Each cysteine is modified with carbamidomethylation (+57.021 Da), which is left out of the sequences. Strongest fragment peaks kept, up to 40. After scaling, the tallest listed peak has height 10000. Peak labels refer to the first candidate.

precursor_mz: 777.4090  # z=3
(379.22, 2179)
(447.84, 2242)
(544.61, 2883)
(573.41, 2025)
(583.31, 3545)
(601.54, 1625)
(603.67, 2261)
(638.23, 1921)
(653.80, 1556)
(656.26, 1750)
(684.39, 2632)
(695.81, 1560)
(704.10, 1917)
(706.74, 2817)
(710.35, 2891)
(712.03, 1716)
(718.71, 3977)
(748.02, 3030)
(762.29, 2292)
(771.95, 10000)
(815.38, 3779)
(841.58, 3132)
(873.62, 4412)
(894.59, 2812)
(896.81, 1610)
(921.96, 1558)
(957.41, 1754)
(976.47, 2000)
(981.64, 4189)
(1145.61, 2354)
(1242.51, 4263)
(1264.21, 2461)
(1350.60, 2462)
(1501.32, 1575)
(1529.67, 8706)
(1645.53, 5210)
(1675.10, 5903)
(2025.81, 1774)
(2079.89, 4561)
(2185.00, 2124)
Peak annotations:
  379.22 y(3)
  447.84 y(8)++
  573.41 b(11)++
  583.31 y(5)
  638.23 b(6)-H2O
  656.26 b(6)
  684.39 y(6)
  706.74 y(14)++
  718.71 b(14)++
  815.38 b(16)-H2O++ or b(16)-NH3++
  894.59 y(8) or y(17)++
  957.41 b(9)-H2O
  976.47 b(19)++
  981.64 y(9)
  1145.61 b(11)
  1242.51 y(12)
  1675.10 y(16)
ID: EKGDLIMMGIGGFSPLTGFMTK, 0.99
Chemical formula: C104H168N24O30S3
Calculated monoisotopic mass: 2329.1520 Da
Bond coverage: 9 of 21
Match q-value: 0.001
Source protein: sulfate adenylyltransferase (sat, A0A975BU56)
Position in protein: 42-63
Residues whose order the peaks leave open: E1-I6, G9-I10, G12-F13, P15-L16, G18-F19, M20-K22

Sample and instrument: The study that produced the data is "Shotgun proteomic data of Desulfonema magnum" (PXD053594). Species sampled: Desulfonema magnum str. Montpellier. Cell pellets lysed in urea/thiourea buffer, reduced, alkylated, in-solution trypsin digest (1 µg); nanoLC trap-column with 25 cm C18 column, 240 min gradient; captive spray ESI, amaZon speed ETD ion trap, positive mode, top-20 MS/MS. Recorded for this sample: material: cells; medium: succinate; extract: whole-cell lysate, in-solution tryptic digest (shotgun). The peptides come from proteins digested with trypsin. The experiment used Bruker Daltonics amaZon series as its mass spectrometer. Expect fragment mass errors of up to 0.5 m/z.